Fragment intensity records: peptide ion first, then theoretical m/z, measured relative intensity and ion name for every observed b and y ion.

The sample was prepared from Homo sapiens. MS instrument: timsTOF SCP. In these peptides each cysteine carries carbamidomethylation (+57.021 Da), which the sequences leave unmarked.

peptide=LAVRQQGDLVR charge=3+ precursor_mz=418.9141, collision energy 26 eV
pic 387.2714 intensité 54 "y_3"
pic 440.2980 intensité 29 "b_4"
pic 486.2727 intensité 57 "y_8 2+"
pic 502.2984 intensité 27 "y_4"
pic 535.8069 intensité 100 "y_9 2+"
pic 559.3198 intensité 40 "y_5"
pic 568.3566 intensité 30 "b_5"
pic 571.3254 intensité 83 "y_10 2+"
pic 687.3784 intensité 49 "y_6"
pic 696.4152 intensité 18 "b_6"
pic 815.4370 intensité 28 "y_7"
pic 868.4636 intensité 20 "b_8"

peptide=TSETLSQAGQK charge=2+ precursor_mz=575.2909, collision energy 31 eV
pic 189.0870 intensité 17 "b_2"
pic 275.1714 intensité 11 "y_2"
pic 318.1296 intensité 16 "b_3"
pic 332.1928 intensité 8 "y_3"
pic 403.2299 intensité 25 "y_4"
pic 419.1772 intensité 12 "b_4"
pic 531.2885 intensité 20 "y_5"
pic 532.2613 intensité 21 "b_5"
pic 618.3206 intensité 100 "y_6"
pic 731.4046 intensité 31 "y_7"
pic 747.3519 intensité 11 "b_7"
pic 818.3890 intensité 17 "b_8"
pic 832.4523 intensité 40 "y_8"
pic 875.4105 intensité 11 "b_9"
pic 961.4949 intensité 19 "y_9"
pic 1003.4691 intensité 9 "b_10"
pic 1048.5270 intensité 17 "y_10"

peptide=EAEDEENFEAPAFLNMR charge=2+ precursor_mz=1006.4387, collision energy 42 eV
pic 420.2024 intensité 70 "y_3"
pic 445.1565 intensité 72 "b_4"
pic 533.2864 intensité 100 "y_4"
pic 574.1991 intensité 77 "b_5"
pic 680.3549 intensité 32 "y_5"
pic 703.2417 intensité 81 "b_6"
pic 848.4447 intensité 72 "y_7"
pic 919.4818 intensité 70 "y_8"
pic 964.3530 intensité 60 "b_8"
pic 1164.4327 intensité 64 "b_10"

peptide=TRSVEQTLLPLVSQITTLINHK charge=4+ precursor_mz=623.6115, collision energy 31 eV
pic 284.1717 intensité 36 "y_2"
pic 398.2146 intensité 35 "y_3"
pic 401.7063 intensité 65 "b_7 2+"
pic 444.2565 intensité 39 "b_4"
pic 511.2987 intensité 36 "y_4"
pic 573.2991 intensité 30 "b_5"
pic 624.3828 intensité 28 "y_5"
pic 627.3643 intensité 54 "y_11 2+"
pic 669.3930 intensité 42 "b_12 2+"
pic 725.4304 intensité 44 "y_6"
pic 732.4327 intensité 100 "y_13 2+"
pic 788.9747 intensité 74 "y_14 2+"
pic 802.4053 intensité 24 "b_7"
pic 826.4781 intensité 59 "y_7"
pic 915.4894 intensité 87 "b_8"
pic 939.5622 intensité 13 "y_8"
pic 1028.5735 intensité 59 "b_9"

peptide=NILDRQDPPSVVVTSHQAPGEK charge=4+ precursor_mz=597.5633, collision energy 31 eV
pic 228.1343 intensité 68 "b_2"
pic 341.2183 intensité 83 "b_3"
pic 428.2196 intensité 81 "b_7 2+"
pic 430.2296 intensité 69 "y_4"
pic 501.2668 intensité 47 "y_5"
pic 527.2698 intensité 85 "y_10 2+"
pic 576.8040 intensité 100 "y_11 2+"
pic 629.3253 intensité 57 "y_6"
pic 718.3806 intensité 79 "y_14 2+"
pic 740.4050 intensité 59 "b_6"
pic 766.3842 intensité 27 "y_7"
pic 766.9070 intensité 94 "y_15 2+"
pic 767.9149 intensité 72 "b_14 2+"
pic 853.4163 intensité 32 "y_8"
pic 855.4319 intensité 22 "b_7"
pic 954.4639 intensité 93 "y_9"
pic 979.5081 intensité 34 "b_18 2+"
pic 1053.5323 intensité 58 "y_10"
pic 1056.5453 intensité 52 "b_20 2+"
pic 1152.6007 intensité 31 "y_11"